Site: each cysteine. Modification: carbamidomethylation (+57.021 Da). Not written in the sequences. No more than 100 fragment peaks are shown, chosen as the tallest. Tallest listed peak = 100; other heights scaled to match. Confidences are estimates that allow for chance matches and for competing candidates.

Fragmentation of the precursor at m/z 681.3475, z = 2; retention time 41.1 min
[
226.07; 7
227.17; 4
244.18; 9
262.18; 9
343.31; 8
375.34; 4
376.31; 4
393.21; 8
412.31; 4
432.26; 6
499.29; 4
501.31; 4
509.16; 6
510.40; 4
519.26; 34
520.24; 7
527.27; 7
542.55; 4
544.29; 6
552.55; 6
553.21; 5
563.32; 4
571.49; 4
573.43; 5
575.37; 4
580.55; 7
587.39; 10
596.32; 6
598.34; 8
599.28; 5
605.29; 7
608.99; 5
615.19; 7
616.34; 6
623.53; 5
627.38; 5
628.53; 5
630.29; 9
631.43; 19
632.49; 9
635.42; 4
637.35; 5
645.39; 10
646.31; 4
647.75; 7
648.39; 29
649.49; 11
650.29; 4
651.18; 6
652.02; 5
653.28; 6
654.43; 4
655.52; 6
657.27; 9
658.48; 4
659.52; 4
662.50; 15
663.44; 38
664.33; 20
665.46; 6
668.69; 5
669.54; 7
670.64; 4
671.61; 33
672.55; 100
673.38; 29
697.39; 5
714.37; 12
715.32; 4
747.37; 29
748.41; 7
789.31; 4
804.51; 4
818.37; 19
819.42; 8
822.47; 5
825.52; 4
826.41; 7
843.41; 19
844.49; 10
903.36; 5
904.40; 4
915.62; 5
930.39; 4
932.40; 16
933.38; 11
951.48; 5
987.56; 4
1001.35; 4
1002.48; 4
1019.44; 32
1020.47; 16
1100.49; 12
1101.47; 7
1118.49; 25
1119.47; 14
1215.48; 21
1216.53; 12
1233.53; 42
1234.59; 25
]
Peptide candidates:
1. KDVSNAVESGLDK (confidence 99%)
Error: -2.2 ppm | Share of listed intensity explained: 56% | Bonds covered: 12 of 12
Marked peaks: [(262.18, "y(2)"), (432.26, "y(4)"), (519.26, "y(5)"), (648.39, "y(6)"), (747.37, "y(7)"), (818.37, "y(8)"), (932.40, "y(9)"), (1019.44, "y(10)"), (1118.49, "y(11)"), (1233.53, "y(12)"), (244.18, "b(2)"), (544.29, "b(5)"), (615.19, "b(6)"), (714.37, "b(7)"), (843.41, "b(8)"), (930.39, "b(9)"), (987.56, "b(10)"), (1100.49, "b(11)"), (1215.48, "b(12)"), (630.29, "y(6)-H2O"), (1001.35, "y(10)-H2O"), (1002.48, "y(10)-NH3"), (226.07, "b(2)-H2O"), (527.27, "b(5)-NH3"), (697.39, "b(7)-NH3"), (826.41, "b(8)-NH3"), (672.55, "precursor-H2O++"), (520.24, "y(5) 13C"), (649.49, "y(6) 13C"), (715.32, "b(7) 13C"), (748.41, "y(7) 13C"), (819.42, "y(8) 13C"), (844.49, "b(8) 13C"), (933.38, "y(9) 13C"), (1020.47, "y(10) 13C"), (1119.47, "y(11) 13C"), (1234.59, "y(12) 13C")]

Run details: Species: Magallana gigas. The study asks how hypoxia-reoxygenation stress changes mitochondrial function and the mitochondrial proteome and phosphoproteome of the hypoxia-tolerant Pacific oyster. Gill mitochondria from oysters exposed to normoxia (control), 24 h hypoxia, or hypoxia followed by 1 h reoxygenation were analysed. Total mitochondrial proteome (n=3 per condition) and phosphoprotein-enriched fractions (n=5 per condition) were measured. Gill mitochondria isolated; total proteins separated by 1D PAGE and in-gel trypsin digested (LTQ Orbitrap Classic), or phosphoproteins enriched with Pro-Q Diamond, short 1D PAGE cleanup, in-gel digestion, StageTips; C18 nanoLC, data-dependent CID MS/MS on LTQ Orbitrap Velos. The proteins had been digested by trypsin. Fragmentation type: CID. Fragment masses are of low resolution, good to about 0.5 m/z.